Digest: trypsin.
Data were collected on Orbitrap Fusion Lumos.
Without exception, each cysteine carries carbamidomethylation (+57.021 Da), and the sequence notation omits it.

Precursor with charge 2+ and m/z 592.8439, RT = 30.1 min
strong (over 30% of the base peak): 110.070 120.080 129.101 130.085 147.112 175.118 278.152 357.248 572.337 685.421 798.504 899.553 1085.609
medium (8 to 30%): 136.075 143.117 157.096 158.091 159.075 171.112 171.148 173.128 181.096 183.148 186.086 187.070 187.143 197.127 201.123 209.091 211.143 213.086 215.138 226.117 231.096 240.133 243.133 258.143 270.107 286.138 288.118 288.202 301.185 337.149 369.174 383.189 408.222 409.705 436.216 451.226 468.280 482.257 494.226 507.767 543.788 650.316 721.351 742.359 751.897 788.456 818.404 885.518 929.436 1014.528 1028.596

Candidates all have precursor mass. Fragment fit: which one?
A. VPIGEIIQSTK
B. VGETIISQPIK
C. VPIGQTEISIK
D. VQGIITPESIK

B, VGETIISQPIK.

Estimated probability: 99%
Peak labels: {"a2": 129.101, "y1-NH3": 130.085, "y1": 147.112, "b2": 157.096, "int. GE-CO": 159.075, "int. IS-CO": 173.128, "int. PI-CO": 183.148, "int. GE": 187.070, "int. TI-CO": 187.143, "int. TI-H2O": 197.127, "int. IS": 201.123, "int. PI": 211.143, "int. ET-H2O": 213.086, "int. TI": 215.138, "int. QP": 226.117, "int. ET": 231.096, "a3": 258.143, "int. GET-H2O": 270.107, "b3": 286.138, "int. GET": 288.118, "y3": 357.248, "b4-H2O": 369.174, "y4-NH3": 468.280, "b5-H2O": 482.257, "y5": 572.337, "y6": 685.421, "y7": 798.504, "y8": 899.553, "y9": 1028.596, "y10": 1085.609}